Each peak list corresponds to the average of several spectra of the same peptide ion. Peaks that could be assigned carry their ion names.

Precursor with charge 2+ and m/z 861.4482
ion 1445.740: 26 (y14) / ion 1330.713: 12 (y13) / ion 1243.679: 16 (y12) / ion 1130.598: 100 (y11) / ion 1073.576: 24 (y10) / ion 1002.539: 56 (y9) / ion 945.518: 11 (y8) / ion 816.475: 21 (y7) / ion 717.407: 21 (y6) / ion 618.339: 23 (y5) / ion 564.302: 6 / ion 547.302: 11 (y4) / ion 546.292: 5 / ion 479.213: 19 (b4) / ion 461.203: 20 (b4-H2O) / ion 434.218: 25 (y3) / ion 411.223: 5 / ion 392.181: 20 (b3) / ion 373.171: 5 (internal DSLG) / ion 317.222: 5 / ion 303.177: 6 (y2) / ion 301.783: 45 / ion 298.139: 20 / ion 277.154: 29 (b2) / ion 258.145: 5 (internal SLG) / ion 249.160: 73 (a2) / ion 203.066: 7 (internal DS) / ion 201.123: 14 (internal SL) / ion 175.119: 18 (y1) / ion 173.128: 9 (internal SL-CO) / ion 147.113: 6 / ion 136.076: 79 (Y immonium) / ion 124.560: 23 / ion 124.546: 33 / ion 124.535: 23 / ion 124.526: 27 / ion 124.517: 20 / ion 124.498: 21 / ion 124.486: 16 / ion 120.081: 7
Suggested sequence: YIDSLGAGEVVAIMQR
Confidence in the match: 0.99
Mods: none
Monoisotopic mass: 1720.8818 Da
Backbone bonds with an ion: 14 of 15
Protein: Fatty acid oxidation complex subunit alpha (fadJ, P77399)
Organism: Escherichia coli
Stretches of unproven order: Y1-I2

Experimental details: Organism(s): Escherichia coli. Fragmentation used: HCD.